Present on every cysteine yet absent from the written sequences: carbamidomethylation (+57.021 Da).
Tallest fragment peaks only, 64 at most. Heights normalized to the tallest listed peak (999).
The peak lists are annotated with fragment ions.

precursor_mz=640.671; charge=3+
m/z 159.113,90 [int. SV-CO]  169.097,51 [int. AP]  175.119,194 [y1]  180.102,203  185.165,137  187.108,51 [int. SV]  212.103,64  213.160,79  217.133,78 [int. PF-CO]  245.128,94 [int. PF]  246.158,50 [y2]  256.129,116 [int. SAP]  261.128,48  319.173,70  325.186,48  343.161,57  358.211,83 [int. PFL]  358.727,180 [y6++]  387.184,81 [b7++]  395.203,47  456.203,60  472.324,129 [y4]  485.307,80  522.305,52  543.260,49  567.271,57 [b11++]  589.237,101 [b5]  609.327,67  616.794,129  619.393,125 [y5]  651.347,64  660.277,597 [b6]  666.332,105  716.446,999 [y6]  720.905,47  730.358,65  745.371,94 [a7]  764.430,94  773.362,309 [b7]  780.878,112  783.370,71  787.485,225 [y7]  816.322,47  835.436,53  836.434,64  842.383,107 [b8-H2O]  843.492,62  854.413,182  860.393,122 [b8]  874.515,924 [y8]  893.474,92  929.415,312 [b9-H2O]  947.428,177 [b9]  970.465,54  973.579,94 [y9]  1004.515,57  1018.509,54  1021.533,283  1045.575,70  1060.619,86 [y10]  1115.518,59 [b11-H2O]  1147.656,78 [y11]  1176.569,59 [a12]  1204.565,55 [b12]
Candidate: MRGDEAISSVSAPFLIAR
Probability correct: 0.99
Modifications: none
Bond coverage: 12 of 17
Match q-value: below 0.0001
Organism: Frankia alni
Order taken from the database: M1-E5

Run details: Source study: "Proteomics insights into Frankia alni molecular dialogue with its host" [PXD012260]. Species: Frankia alni ACN14a. Sample details: strain: ACN14a. Proteins were proteolysed with trypsin. Instrument for these spectra: Q Exactive.